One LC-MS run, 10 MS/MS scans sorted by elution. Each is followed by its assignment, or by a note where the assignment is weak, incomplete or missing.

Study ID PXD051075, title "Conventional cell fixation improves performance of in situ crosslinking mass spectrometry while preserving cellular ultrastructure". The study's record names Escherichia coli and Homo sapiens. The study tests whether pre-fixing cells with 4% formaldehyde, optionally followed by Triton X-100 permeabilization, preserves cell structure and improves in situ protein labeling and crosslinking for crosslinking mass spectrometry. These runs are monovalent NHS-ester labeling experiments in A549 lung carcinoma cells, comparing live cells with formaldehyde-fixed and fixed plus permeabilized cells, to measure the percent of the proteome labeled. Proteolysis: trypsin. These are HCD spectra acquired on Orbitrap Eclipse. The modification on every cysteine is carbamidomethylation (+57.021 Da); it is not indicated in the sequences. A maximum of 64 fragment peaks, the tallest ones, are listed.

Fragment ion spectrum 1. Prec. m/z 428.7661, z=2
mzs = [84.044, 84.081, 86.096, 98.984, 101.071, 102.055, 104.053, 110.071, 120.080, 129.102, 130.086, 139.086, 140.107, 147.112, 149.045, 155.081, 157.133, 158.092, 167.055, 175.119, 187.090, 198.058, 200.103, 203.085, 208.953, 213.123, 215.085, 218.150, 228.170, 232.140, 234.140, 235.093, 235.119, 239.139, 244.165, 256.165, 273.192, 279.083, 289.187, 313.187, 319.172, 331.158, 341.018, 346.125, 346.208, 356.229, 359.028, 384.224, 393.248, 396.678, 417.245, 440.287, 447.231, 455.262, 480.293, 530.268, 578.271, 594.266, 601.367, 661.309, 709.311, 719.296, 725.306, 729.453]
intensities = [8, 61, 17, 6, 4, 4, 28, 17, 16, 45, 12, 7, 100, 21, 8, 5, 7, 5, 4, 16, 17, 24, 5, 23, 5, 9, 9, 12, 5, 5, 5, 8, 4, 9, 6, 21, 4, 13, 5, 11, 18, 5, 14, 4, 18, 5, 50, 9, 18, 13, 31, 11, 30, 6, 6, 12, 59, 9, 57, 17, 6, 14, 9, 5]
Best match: AK(+56.03)K(+56.03)AGAAK - fairly high
Mods: propionylation on K2 and propionylation on K3; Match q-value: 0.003; Observed mass: 855.518 Da; Order taken from the database: none
Fragment matches:
y1: 147.112
y2: 218.150
y3: 289.187
y4: 346.208
y5: 417.245
y6: 601.367
y7^2: 393.248
b2: 256.165
b3: 440.287
y1-H2O: 129.102
y1-NH3: 130.086
b2-NH3: 239.139
a2: 228.170
int AGA: 200.103
int K(+56.03)AG: 313.187
int K(+56.03)AGA: 384.224
imm. K-NH3: 84.081

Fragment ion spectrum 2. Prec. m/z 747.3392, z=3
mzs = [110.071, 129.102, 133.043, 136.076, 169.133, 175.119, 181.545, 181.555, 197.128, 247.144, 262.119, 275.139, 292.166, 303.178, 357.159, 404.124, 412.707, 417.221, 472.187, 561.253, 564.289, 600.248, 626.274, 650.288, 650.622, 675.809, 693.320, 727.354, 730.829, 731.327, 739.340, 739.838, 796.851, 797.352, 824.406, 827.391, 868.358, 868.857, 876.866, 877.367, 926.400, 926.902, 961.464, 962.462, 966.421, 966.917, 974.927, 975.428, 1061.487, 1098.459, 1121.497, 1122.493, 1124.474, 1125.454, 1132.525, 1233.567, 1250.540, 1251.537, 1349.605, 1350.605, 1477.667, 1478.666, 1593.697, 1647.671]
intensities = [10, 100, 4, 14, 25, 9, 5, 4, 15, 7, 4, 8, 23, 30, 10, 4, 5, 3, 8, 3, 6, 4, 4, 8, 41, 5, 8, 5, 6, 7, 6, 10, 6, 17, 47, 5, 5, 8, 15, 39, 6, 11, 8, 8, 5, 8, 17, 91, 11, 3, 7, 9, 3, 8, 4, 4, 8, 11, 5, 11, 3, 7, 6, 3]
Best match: YKPVCN(+0.98)QVECHPYFNQR - high
Mods: deamidation on N6; Observed mass: 2238.996 Da; Order taken from the database: Y1-K2
Fragment matches:
y1: 175.119
y2: 303.178
y3: 417.221
y4: 564.289
y5: 727.354
y6: 824.406
y6^2: 412.707
y7: 961.464
y8: 1121.497
y8^2: 561.253
y9: 1250.540
y10: 1349.605
y11: 1477.667
y11^2: 739.340
y12^2: 796.851
y13^2: 876.866
y14^2: 926.400
y15^2: 974.927
y15^3: 650.288
b2: 292.166
y11-NH3^2: 730.829
y13-NH3^2: 868.358
y15-NH3^2: 966.421
b2-NH3: 275.139
int PVC: 357.159
int CN(+0.98)Q: 404.124
int PVCN(+0.98): 472.187
int PVCN(+0.98)Q: 600.248
imm. H: 110.071
imm. C(cam): 133.043
imm. Y: 136.076
y11-NH3^2 isotope: 731.327
y11^2 isotope: 739.838
y13-NH3^2 isotope: 868.857
y14^2 isotope: 926.902
y7 isotope: 962.462
y15-NH3^2 isotope: 966.917
y8 isotope: 1122.493
y9 isotope: 1251.537

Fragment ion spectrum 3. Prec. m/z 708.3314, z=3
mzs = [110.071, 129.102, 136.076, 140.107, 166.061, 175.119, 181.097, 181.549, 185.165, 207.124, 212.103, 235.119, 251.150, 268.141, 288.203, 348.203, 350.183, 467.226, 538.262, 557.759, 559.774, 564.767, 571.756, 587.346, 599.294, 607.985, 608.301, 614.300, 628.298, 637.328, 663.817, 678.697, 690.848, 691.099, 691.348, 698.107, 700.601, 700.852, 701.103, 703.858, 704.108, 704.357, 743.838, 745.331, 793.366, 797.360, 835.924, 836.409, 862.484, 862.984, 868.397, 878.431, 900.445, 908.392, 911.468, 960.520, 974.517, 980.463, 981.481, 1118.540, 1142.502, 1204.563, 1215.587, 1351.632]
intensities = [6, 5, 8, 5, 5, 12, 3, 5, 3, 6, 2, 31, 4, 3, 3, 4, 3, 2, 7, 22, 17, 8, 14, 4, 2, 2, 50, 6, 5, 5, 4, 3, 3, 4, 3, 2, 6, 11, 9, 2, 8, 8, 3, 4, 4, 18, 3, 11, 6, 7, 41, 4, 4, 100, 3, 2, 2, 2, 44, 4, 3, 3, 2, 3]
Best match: YCEK(+56.03)RDPHLACVAYER - fairly high
Mods: propionylation on K4; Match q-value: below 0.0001; Observed mass: 2121.972 Da; Order taken from the database: K4-R5, Y14-E15
Fragment matches:
y1: 175.119
y3: 467.226
y4: 538.262
y5: 637.328
y6: 797.360
y7: 868.397
y8: 981.481
y9: 1118.540
y9^2: 559.774
y10: 1215.587
y10^2: 608.301
y13^2: 835.924
y14^2: 900.445
y15^2: 980.463
b5: 793.366
b6: 908.392
b8: 1142.502
b8^2: 571.756
b9^2: 628.298
b10^2: 663.817
b11^2: 743.838
y10-H2O^2: 599.294
int PH-CO: 207.124
int PH: 235.119
int HL: 251.150
int PHL: 348.203
imm. H: 110.071
imm. Y: 136.076

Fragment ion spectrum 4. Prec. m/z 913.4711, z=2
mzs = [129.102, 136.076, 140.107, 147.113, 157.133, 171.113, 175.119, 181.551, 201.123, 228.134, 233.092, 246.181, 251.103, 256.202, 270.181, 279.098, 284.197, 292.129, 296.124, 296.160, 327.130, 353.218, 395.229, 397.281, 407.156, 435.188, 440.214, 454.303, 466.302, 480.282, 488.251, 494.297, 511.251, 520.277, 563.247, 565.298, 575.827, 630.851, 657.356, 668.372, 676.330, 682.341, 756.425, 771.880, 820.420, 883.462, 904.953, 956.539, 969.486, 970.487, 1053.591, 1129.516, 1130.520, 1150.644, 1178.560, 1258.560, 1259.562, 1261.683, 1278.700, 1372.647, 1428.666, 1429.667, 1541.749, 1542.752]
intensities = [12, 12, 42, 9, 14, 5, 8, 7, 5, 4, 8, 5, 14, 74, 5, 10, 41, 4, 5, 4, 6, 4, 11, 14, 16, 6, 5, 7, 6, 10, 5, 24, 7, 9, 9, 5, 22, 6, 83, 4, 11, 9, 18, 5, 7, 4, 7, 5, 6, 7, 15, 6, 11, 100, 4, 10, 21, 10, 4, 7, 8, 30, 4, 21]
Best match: K(+56.03)VIGIECSSISDYAVK isolated at M+1 - medium
Observed mass: 1824.928 Da (M+1 peak)
Fragment matches:
y1: 147.113
y2: 246.181
y4: 480.282
y6: 682.341
y9: 969.486
y10: 1129.516
y11: 1258.560
y13: 1428.666
y14: 1541.749
b2: 284.197
b3: 397.281
b4: 454.303
y1-H2O: 129.102
a1: 157.133
a2: 256.202
int VIG: 270.181
imm. Y: 136.076
y9 isotope: 970.487
y10 isotope: 1130.520
y11 isotope: 1259.562
y13 isotope: 1429.667
y14 isotope: 1542.752

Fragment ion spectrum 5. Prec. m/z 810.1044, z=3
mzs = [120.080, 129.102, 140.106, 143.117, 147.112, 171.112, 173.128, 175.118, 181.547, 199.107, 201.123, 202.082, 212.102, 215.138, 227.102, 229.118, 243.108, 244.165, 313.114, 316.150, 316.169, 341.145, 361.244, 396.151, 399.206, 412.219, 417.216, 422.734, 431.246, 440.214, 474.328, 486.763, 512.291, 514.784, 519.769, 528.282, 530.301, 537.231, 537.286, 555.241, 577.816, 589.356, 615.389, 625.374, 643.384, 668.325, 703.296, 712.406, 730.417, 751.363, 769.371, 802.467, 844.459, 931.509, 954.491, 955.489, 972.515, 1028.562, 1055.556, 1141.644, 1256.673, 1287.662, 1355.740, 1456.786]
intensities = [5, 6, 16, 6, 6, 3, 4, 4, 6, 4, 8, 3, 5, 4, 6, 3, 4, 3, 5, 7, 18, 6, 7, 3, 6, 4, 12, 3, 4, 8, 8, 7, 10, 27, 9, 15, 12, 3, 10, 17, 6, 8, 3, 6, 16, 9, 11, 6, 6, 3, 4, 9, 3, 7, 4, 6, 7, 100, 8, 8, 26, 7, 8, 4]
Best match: MK(+56.03)TILSNQTVDIPENVDITLK - fairly high
Mods: propionylation on K2; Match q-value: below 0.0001; Observed mass: 2427.291 Da; Order taken from the database: M1-K2, N15-V16, T19-L20
Fragment matches:
y1: 147.112
y3: 361.244
y4: 474.328
y5: 589.356
y7: 802.467
y8: 931.509
y9: 1028.562
y9^2: 514.784
y10: 1141.644
y11: 1256.673
y12: 1355.740
y13: 1456.786
b2: 316.169
b3: 417.216
b4: 530.301
b5: 643.384
b6: 730.417
b7: 844.459
b7^2: 422.734
b8: 972.515
b8^2: 486.763
b9^2: 537.286
b11: 1287.662
y1-H2O: 129.102
b3-H2O: 399.206
b4-H2O: 512.291
b5-H2O: 625.374
b6-H2O: 712.406
b8-NH3: 955.489
b9-H2O: 1055.556
b9-H2O^2: 528.282
b10-H2O^2: 577.816
a5: 615.389
int LS-CO: 173.128
int PE-CO: 199.107
int LS: 201.123
int SN: 202.082
int TI: 215.138
int PE: 227.102
int DI: 229.118
int NQ: 243.108
int TVD: 316.150
int PEN: 341.145
int PENV: 440.214
int PENVD: 555.241
int PENVDI: 668.325

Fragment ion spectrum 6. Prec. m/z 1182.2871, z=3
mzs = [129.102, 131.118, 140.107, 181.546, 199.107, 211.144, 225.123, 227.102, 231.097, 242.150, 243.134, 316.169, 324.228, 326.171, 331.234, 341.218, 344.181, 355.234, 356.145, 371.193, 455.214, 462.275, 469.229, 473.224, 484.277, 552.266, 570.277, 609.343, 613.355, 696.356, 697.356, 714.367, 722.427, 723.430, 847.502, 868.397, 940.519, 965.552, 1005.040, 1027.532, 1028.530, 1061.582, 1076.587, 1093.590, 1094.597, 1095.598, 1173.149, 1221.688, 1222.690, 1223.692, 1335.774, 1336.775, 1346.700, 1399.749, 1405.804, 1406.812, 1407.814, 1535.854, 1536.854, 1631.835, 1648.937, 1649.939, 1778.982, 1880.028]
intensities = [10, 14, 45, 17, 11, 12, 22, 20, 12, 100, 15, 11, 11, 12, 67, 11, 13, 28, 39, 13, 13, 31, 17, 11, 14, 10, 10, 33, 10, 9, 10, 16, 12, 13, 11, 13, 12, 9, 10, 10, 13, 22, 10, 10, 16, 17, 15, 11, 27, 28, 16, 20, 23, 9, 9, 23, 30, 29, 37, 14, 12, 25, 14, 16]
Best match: GLLPEELTPLILATQKQFNYTHICAGASAFGK(+56.03) - very low
Observed mass: 3543.839 Da
Fragment matches:
y24^2: 1346.700
y2-H2O: 242.150
y2-NH3: 243.134

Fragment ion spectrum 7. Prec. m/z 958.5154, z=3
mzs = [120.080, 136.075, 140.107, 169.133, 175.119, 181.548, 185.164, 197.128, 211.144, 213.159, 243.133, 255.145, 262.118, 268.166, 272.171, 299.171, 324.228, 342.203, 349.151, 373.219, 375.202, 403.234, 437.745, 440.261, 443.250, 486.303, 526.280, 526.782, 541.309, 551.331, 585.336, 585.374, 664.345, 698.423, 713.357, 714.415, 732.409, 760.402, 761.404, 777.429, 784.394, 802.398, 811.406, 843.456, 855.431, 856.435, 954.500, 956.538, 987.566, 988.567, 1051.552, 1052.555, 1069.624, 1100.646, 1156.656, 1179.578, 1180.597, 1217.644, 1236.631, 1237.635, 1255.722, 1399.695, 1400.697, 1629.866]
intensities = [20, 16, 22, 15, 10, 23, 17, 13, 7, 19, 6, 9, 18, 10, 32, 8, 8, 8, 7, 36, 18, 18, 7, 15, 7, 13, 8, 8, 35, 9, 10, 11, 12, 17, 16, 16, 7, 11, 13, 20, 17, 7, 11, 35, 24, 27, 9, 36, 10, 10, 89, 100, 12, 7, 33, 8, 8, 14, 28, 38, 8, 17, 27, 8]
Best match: FAK(+56.03)NFLPILFNLYGQPVAAGDTPAPR - fairly high
Mods: propionylation on K3; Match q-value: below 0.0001; Observed mass: 2872.524 Da; Order taken from the database: F1-K3, N4-F5, F10-L12, G14-Q15, G20-D21, P23-A24
Fragment matches:
y1: 175.119
y2: 272.171
y4: 440.261
y5: 541.309
y7: 713.357
y8: 784.394
y9: 855.431
y10: 954.500
y11: 1051.552
y11^2: 526.280
y13: 1236.631
y14: 1399.695
b3: 403.234
b5: 664.345
b6: 777.429
b7^2: 437.745
b8: 987.566
b9: 1100.646
b22^2: 1217.644
y2-NH3: 255.145
b6-NH3: 760.402
int PVA: 268.166
int VAAG: 299.171
int LPI: 324.228
int YGQ: 349.151
int NFL: 375.202
int PILFN: 585.336
int PILFNL: 698.423
imm. F: 120.080
imm. Y: 136.075
y11^2 isotope: 526.782
b8 isotope: 988.567
y11 isotope: 1052.555
y13 isotope: 1237.635
y14 isotope: 1400.697

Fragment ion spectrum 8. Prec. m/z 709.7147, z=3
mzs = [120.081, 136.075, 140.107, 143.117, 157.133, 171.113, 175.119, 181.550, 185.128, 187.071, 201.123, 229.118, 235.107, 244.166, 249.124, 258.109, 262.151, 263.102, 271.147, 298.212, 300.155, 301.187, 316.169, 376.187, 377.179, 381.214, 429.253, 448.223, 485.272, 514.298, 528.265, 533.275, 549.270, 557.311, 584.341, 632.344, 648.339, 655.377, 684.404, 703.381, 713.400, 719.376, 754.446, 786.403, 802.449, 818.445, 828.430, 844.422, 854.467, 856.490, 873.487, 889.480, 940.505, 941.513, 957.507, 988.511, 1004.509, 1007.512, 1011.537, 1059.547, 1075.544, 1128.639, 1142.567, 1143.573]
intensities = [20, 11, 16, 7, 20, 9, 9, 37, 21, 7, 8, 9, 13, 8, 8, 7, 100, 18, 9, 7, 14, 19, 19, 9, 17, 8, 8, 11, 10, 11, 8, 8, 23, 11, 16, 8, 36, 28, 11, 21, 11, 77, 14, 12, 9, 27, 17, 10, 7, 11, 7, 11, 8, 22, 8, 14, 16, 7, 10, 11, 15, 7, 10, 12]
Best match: TEK(+56.03)LLETIDQLYLEYAK isolated at M+1 - very low
Observed mass: 2126.122 Da (M+1 peak)
Fragment matches:
y3: 381.214
y6: 786.403
y9: 1142.567
y2-NH3: 201.123
b7-NH3: 854.467
prec-H2O^3: 703.381
imm. Y: 136.075
y9 isotope: 1143.573

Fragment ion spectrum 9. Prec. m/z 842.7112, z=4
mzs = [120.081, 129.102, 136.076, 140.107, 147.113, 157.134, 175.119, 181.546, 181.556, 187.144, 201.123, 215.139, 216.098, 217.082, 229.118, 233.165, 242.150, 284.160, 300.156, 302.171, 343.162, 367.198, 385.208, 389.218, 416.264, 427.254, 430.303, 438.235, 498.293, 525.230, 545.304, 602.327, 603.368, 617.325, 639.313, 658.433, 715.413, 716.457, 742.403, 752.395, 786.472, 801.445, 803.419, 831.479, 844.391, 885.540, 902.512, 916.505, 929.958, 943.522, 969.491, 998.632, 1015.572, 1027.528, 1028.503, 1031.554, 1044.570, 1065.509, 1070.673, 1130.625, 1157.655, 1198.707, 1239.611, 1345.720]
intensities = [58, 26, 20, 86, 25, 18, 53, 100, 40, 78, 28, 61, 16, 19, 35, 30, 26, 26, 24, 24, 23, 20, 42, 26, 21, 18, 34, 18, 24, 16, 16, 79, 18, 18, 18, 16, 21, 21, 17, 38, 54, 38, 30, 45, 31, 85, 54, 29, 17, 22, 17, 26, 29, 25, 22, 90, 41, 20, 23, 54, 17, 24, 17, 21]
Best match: TLSTIATSTDAASVVHSTDLVVEAIVENLK(+56.03)VK - low
Observed mass: 3366.816 Da
Fragment matches:
y1: 147.113
y3: 430.303
y6: 786.472
y7: 885.540
y8: 998.632
y10: 1198.707
b2: 215.139
b3: 302.171
b19^2: 929.958
y1-H2O: 129.102
b3-H2O: 284.160
b4-H2O: 385.208
b5-H2O: 498.293
a2: 187.144
int VEA: 300.156
int VEN: 343.162
int DLVV: 427.254

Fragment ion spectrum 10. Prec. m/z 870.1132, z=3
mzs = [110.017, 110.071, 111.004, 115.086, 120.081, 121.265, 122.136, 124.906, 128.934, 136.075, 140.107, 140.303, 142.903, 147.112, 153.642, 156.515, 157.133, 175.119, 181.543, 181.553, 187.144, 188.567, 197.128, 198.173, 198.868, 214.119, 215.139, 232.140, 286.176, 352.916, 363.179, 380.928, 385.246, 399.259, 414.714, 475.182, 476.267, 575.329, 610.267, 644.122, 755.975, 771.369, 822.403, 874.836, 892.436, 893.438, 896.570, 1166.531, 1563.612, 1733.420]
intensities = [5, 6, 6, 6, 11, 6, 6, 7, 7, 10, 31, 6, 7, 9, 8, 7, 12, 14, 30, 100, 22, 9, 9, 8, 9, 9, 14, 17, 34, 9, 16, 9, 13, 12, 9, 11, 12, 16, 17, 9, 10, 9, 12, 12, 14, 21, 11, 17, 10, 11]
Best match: TLAVITK(+56.03)LDLMDAGTDAMDVLMGR isolated at M+2 - low
Observed mass: 2607.318 Da (M+2 peak)
Fragment matches:
y1: 175.119
y2: 232.140
y3: 363.179
y4: 476.267
y5: 575.329
y8: 892.436
b2: 215.139
b3: 286.176
b4: 385.246
b8: 896.570
y12-NH3^2: 610.267
b2-H2O: 197.128
a2: 187.144
int ITK(+56.03): 399.259
int DLMD: 475.182
y8 isotope: 893.438